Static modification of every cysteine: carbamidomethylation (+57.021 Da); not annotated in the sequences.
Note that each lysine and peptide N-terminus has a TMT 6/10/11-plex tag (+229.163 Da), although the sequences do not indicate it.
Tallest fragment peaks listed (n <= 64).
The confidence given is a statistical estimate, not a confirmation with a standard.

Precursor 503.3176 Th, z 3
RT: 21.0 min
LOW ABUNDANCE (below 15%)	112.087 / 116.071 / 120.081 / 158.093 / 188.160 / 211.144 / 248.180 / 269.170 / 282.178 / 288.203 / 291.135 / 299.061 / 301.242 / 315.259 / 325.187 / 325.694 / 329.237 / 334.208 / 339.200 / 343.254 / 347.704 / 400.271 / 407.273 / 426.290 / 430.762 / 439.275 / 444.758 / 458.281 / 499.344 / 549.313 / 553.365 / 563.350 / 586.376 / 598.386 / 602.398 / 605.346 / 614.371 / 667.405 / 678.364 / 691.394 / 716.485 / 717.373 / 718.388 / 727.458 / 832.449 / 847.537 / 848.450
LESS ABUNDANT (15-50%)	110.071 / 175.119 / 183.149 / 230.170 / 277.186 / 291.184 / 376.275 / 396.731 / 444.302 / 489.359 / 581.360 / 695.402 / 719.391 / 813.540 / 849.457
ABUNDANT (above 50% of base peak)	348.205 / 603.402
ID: LTHNPLNLK (confidence 0.99)
PTMs: only the fixed ones | Error: +1.4 ppm | Explained intensity: 68% | Bond coverage: 8 of 8 | Protein: RNA polymerase II-associated protein 3 (RPAP3, Q5ZKQ3) | Protein's organism: Gallus gallus | Observed mass: 1506.931 Da | Stretches of unproven order: none
Assigned peaks:
mz,ion
376.28,y1
489.36,y2
603.40,y3
716.49,y4
813.54,y5
407.27,y5^2+
343.25,b1
444.30,b2
581.36,b3
291.18,b3^2+
695.40,b4
348.21,b4^2+
396.73,b5^2+
586.38,y3-17
426.29,b2-18
563.35,b3-18
282.18,b3-18^2+
339.20,b4-18^2+
444.76,b6-17^2+
315.26,a1
553.37,a3
667.41,a4
183.15,internal-PL-28
211.14,internal-PL
325.19,internal-NPL
110.07,immonium H
230.17,intact tag

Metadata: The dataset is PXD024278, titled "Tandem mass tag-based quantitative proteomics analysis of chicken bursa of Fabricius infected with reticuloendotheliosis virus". Species sampled: Gallus gallus. Recorded for this sample: strain: specific-pathogen-free chicken; material: bursa of Fabricius; fraction: 5. Digested with trypsin. MS instrument: Q Exactive Plus | fragmentation: HCD.